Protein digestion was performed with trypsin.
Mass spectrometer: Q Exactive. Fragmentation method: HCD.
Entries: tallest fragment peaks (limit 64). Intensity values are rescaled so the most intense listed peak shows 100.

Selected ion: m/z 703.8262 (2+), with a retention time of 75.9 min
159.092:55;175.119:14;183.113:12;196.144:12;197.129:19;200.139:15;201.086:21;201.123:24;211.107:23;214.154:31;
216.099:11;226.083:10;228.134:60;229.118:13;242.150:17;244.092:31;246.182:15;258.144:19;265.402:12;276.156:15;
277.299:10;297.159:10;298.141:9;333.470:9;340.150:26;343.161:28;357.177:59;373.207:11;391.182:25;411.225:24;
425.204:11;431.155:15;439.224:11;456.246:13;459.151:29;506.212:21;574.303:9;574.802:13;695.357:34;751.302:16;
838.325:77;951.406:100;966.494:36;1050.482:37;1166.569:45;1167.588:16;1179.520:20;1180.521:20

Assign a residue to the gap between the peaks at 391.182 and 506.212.
The spacing of 115.030 matches aspartate (D), whose residue mass is 115.027.

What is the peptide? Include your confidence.
INEVLSNMDDEK (very strong, 99%)

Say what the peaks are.
183.11 (internal-LS-H2O) | 200.14 (a2) | 201.12 (internal-LS) | 211.11 (b2-NH3) | 216.10 (internal-NE-CO) | 226.08 (internal-NE-H2O) | 228.13 (b2) | 229.12 (internal-EV) | 244.09 (internal-NE) | 258.14 (y2-H2O) | 276.16 (y2) | 340.15 (b3-NH3) | 343.16 (internal-NEV) | 357.18 (b3) | 391.18 (y3) | 439.22 (b4-NH3) | 456.25 (b4) | 506.21 (y4) | 751.30 (y6) | 838.33 (y7) | 951.41 (y8) | 1050.48 (y9) | 1179.52 (y10) | 1180.52 (y10 13C)

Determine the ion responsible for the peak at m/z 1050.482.
The peak at m/z 1050.482 is the ion y9, which here means the last 9 residues (VLSNMDDEK), charge 1+.